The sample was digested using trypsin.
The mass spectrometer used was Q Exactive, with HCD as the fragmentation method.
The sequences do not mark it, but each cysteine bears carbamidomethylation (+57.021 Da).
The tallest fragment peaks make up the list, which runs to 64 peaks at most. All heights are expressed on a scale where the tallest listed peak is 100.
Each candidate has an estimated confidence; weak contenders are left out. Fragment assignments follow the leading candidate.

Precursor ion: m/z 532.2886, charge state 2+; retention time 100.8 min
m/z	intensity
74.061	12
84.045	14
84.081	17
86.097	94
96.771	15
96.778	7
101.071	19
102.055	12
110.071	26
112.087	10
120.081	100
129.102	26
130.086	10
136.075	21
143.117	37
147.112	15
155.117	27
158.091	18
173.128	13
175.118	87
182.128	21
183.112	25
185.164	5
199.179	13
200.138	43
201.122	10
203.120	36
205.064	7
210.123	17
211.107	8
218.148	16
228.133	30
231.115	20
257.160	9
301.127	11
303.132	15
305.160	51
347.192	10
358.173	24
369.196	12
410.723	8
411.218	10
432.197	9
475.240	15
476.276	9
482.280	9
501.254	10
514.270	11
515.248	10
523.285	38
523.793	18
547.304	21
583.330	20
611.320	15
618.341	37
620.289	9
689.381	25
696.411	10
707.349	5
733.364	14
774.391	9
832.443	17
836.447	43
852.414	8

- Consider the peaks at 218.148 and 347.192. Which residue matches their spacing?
  They sit 129.044 apart, and that matches glutamate (E) (residue mass 129.043).

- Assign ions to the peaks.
  147.112 = y1 +K, 218.148 = y2 +A, 347.192 = y3 +E, 547.304 = y5 +TV, 618.341 = y6 +A, 689.381 = y7 +A, 836.447 = y8 +F, 228.133 = b2 +QV, 129.102 = y1-H2O, 130.086 = y1-NH3, 201.122 = y2-NH3, 210.123 = b2-H2O, 211.107 = b2-NH3, 358.173 = b3-NH3, 101.071 = a1, 200.138 = a2, 523.285 = precursor-H2O++, 74.061 = immonium T, 84.045 = immonium E-H2O, 84.081 = immonium K-NH3, 102.055 = immonium E, 120.081 = immonium F

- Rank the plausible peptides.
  {"QVFAATVEAK": "fairly high"}

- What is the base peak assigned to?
  m/z 120.081 represents immonium F, namely the immonium ion of phenylalanine.

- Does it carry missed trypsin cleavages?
  Zero missed sites.

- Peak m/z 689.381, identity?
  The signal at m/z 689.381 corresponds to y7, namely the last 7 residues (AATVEAK), charge 1+.

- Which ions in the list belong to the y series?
  y1, y2, y3, y5, y6, y7 and y8.